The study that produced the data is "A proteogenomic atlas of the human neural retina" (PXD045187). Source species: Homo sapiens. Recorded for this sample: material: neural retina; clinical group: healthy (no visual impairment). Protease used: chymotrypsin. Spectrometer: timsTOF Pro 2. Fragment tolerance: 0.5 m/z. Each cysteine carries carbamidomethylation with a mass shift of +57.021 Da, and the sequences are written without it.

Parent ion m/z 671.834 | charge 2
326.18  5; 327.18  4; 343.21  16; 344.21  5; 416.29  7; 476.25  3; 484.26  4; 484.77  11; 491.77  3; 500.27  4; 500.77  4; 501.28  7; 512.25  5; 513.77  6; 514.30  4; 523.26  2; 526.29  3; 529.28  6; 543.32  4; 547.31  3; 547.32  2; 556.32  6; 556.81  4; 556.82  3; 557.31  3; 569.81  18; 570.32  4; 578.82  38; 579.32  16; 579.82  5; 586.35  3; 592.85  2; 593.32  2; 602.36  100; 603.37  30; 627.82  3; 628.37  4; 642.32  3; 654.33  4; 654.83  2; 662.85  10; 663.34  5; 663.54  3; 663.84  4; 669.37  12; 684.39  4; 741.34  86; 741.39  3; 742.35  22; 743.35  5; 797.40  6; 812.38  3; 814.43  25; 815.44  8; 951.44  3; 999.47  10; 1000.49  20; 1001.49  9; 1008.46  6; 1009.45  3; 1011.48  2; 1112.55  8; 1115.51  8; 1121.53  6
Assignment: ARDWPDARGIW
Conf.: firm, 99%
Molecular formula: C61H87N19O16
Intensity explained: 63%
Bond coverage: 7 of 10
Measured neutral mass: 1341.653 Da
Peptide ends: one end was not made by the enzyme
Residues the ladder does not order: A1-R2, P5-D6, G9-I10
Peaks accounted for:
- 326.18: b3-NH3
- 343.21: b3
- 484.77: b8++
- 500.77: y8++
- 501.28: a4
- 512.25: b4-NH3
- 514.30: y4-NH3
- 529.28: b4
- 569.81: b10++
- 602.36: y5
- 603.37: y5 M+1
- 662.85: precursor-H2O++
- 741.34: b6
- 797.40: y7-NH3
- 812.38: b7
- 814.43: y7
- 815.44: y7 M+1
- 951.44: b8-NH3
- 1000.49: y8
- 1001.49: y8 M+1
- 1008.46: b9-NH3
- 1009.45: b9-NH3 M+1
- 1115.51: y9
- 1121.53: b10-NH3